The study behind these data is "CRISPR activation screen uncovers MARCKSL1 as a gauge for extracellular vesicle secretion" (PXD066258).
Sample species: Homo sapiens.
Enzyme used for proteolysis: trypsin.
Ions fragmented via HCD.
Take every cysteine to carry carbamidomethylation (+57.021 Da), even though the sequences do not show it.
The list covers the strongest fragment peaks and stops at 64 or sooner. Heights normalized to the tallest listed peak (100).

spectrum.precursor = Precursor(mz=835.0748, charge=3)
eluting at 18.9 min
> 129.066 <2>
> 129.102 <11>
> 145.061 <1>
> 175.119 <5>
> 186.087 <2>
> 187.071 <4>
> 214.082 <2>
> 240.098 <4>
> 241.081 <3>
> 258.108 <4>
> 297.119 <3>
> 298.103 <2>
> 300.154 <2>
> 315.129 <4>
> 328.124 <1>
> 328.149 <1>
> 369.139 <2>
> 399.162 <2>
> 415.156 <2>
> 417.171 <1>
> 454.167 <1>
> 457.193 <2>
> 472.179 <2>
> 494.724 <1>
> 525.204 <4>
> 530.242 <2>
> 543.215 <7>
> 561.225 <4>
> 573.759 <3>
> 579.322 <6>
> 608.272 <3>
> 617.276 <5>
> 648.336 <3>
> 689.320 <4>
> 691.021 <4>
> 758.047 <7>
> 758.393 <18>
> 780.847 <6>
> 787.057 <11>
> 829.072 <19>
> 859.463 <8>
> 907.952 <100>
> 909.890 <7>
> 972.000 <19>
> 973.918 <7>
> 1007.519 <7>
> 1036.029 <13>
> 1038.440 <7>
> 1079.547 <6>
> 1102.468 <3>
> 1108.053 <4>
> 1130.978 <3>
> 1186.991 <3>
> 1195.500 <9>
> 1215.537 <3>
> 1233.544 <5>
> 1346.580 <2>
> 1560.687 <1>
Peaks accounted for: 175.119 is y1, 859.463 is y8, 579.322 is y11++, 758.393 is y15++, 907.952 is y18++, 972.000 is y19++, 1007.519 is y20++, 1036.029 is y21++, 1079.547 is y22++, 758.047 is y24+++, 787.057 is y25+++, 145.061 is b2, 561.225 is b8, 689.320 is b9, 494.724 is b12++, 530.242 is b13++, 1346.580 is b16, 214.082 is b3-H2O, 328.124 is b5-H2O, 415.156 is b6-H2O, 472.179 is b7-H2O, 543.215 is b8-H2O, 829.072 is prec-H2O+++, 129.066 is internal GA, 187.071 is internal DA, 258.108 is internal DAA
Plausible peptides:
#1 GSSGGSGAKPSDAASEAARPATSTLNR (0.90)
PTMs: none
Error: -1.3 ppm
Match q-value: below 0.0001
Source protein: Eukaryotic translation initiation factor 4 gamma 1 (EIF4G1, Q04637)
Protein positions: 1096-1122
Protein's organism: Homo sapiens
Residues the ladder does not order: G1-S2, P10-D12, A14-E16, A17-R19, P20-N26